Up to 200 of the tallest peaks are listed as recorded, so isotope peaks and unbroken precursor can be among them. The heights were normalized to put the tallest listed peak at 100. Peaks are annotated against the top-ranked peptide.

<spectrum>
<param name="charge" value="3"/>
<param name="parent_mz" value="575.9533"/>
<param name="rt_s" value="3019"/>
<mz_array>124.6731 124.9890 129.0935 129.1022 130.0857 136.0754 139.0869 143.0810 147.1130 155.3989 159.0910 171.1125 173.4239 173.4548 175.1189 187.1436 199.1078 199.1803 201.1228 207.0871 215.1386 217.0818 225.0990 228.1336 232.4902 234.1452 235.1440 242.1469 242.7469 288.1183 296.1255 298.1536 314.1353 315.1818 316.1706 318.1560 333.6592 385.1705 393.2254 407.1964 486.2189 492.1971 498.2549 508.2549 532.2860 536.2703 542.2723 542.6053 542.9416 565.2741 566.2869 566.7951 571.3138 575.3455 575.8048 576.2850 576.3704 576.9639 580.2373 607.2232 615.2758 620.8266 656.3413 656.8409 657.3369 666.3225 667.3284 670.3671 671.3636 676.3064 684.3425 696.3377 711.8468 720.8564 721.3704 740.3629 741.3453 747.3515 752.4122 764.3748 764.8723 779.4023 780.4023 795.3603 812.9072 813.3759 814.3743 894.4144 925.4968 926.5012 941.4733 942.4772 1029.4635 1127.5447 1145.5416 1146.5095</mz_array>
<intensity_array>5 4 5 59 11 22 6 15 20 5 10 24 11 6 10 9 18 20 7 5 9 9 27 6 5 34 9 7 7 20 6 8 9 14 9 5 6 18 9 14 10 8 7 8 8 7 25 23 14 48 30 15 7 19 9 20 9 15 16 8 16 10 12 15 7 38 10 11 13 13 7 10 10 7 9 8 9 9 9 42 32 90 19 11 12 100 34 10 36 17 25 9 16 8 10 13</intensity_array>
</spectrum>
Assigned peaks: 129.1022 (y1-18); 130.0857 (y1-17); 147.1130 (y1); 159.0910 (imm W); 171.1125 (a2); 199.1078 (b2); 234.1452 (y2); 288.1183 (internal SEA); 296.1255 (internal PSE-18); 314.1353 (internal PSE); 385.1705 (internal PSEA); 407.1964 (y7(2+)); 486.2189 (b5); 498.2549 (internal PSEAL); 542.2723 (y14(3+)); 542.6053 (y14(3+) 13C); 542.9416 (y14(3+) 13C2); 580.2373 (internal PTHED); 615.2758 (y5); 620.8266 (y10(2+)); 656.3413 (y11(2+)); 656.8409 (y11(2+) 13C); 657.3369 (y11(2+) 13C2); 711.8468 (y12-18(2+)); 720.8564 (y12(2+)); 764.3748 (y13(2+)); 764.8723 (y13(2+) 13C); 795.3603 (y7-18); 812.9072 (y14(2+)); 813.3759 (y7); 814.3743 (y7 13C); 941.4733 (y8); 942.4772 (y8 13C); 1127.5447 (y9)
Best candidate: TPSEALWKPTHEDSK
Confidence: 99%
Elemental formula: C76H116N20O26 | Monoisotopic mass: 1724.8370 Da | Share of listed intensity explained: 45% | Backbone bonds with an ion: 11 of 14 | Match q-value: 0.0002 | Protein's organism: Homo sapiens | Order not fixed by the main ion series: P9-T10, H11-D13

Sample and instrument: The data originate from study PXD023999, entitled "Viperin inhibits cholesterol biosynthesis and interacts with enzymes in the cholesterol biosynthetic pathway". Origin (species): Homo sapiens. Cleavage enzyme: trypsin. Fragmentation: HCD; instrument: Orbitrap Fusion.